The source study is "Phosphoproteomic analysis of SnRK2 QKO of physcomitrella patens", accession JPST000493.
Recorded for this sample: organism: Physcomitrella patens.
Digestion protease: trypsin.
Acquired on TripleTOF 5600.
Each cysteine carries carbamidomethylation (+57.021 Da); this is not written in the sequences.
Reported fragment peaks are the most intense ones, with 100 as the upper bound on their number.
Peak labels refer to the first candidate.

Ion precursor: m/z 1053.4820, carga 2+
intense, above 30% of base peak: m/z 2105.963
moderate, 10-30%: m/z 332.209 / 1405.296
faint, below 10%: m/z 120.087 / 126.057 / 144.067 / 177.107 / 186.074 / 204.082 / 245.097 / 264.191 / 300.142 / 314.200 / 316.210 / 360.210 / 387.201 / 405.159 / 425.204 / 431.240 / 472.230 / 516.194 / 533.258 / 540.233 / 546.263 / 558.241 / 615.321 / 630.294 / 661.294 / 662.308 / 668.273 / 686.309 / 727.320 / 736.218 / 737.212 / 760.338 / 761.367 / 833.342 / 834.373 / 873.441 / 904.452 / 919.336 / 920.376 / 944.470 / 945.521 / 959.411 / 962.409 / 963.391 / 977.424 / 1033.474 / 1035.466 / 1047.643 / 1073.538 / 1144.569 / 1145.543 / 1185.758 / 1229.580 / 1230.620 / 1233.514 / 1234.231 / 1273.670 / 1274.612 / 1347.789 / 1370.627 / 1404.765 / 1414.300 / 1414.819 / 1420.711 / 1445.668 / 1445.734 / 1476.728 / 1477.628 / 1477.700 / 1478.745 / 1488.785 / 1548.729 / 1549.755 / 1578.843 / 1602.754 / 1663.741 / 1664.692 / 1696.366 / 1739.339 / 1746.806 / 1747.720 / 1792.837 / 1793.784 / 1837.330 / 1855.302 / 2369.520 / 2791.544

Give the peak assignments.
2105.96,parent
1144.57,y11
873.44,y8
661.29,y6
962.41,b9
1663.74,y16
944.47,y9
1477.70,y14
686.31,b7
431.24,y4
1073.54,y10
540.23,b5-H2O
1233.51,b12
546.26,y5
1445.67,b14
1548.73,y15
425.20,b4-H2O
558.24,b5

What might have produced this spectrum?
{"EAIEDAGFEAEAIVDDAGQR": 0.99}

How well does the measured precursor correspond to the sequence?
With a calculated m/z of 1053.4847, the error comes to -2.6 ppm.

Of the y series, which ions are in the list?
y4, y5, y6, y8, y9, y10, y11, y14, y15 and y16.